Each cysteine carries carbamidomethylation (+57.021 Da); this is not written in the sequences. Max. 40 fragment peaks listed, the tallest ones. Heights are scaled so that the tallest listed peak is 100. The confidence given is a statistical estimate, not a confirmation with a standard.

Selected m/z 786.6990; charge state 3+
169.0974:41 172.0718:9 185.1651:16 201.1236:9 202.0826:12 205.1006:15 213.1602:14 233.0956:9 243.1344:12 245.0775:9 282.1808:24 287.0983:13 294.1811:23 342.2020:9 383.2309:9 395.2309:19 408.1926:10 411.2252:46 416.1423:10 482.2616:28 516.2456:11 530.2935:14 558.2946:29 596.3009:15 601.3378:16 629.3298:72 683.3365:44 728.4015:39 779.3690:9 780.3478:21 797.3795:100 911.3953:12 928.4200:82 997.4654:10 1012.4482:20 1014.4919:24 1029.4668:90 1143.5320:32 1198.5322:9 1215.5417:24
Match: PALEFAVNGDEWTMNSNSTFK
Est. probability: 99%
Modifications: none | Chemical formula: C104H152N26O35S | Monoisotopic mass: 2357.0634 Da | Cleavages seen: 16 of 20
Annotation: [(169.0974, "b2"), (172.0718, "int(NG)"), (202.0826, "int(NS)"), (205.1006, "int(TM-CO)"), (233.0956, "int(TM)"), (243.1344, "int(LE)"), (245.0775, "int(DE)"), (282.1808, "b3"), (287.0983, "int(NGD)"), (294.1811, "y2"), (383.2309, "a4"), (395.2309, "y3"), (411.2252, "b4"), (416.1423, "int(NGDE)"), (482.2616, "y4"), (558.2946, "b5"), (596.3009, "y5"), (601.3378, "a6"), (629.3298, "b6"), (683.3365, "y6"), (728.4015, "b7"), (779.3690, "y7-H2O"), (780.3478, "y7-NH3"), (797.3795, "y7"), (911.3953, "y8-NH3"), (928.4200, "y8"), (997.4654, "b10-NH3"), (1012.4482, "y9-NH3"), (1014.4919, "b10"), (1029.4668, "y9"), (1143.5320, "b11"), (1215.5417, "y10")]

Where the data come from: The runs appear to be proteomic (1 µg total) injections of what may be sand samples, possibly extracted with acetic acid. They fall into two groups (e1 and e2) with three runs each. Peptides were produced with trypsin as the protease. For these spectra the fragmentation method was HCD.